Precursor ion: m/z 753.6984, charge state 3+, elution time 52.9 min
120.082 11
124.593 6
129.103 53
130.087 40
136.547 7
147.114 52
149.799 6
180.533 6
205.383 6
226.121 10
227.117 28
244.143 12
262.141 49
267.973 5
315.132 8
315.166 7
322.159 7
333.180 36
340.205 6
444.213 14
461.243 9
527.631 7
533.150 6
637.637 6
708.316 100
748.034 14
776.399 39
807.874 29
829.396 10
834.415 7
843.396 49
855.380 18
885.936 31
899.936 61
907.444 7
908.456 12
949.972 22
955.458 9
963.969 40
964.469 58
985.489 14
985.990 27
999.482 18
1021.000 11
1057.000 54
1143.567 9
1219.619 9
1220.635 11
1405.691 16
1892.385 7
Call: SRW[Oxidation]FDFPFTREEALQADK (fairly high, 90%)
Calculated mass: 2258.0756 Da; Error: -1.0 ppm; Matched intensity: 76%; Cleavages seen: 10 of 17; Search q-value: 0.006; Measured neutral mass: 2258.073 Da; Stretches of unproven order: S1-R2, F4-D5, P7-E12
Annotated peaks: 708.316 b5, 899.936 b14^2+, 964.469 b15^2+ 13C, 1057.000 b17^2+, 129.103 y1-H2O, 147.114 y1, 262.141 y2, 843.396 b13^2+, 130.087 y1-NH3, 963.969 b15^2+, 776.399 y13^2+, 333.180 y3, 807.874 b12^2+, 227.117 b2-NH3, 999.482 b16^2+, 855.380 b6, 748.034 precursor-NH3^3+, 444.213 y4-NH3, 244.143 b2, 120.082 immonium F, 461.243 y4, 1143.567 y10-NH3, 955.458 b15-NH3^2+, 315.132 internal QAD, 315.166 y3-H2O, 907.444 y15^2+

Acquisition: The enzyme used for digestion was trypsin. The instrument was Orbitrap Exploris 480, and the fragmentation method was HCD.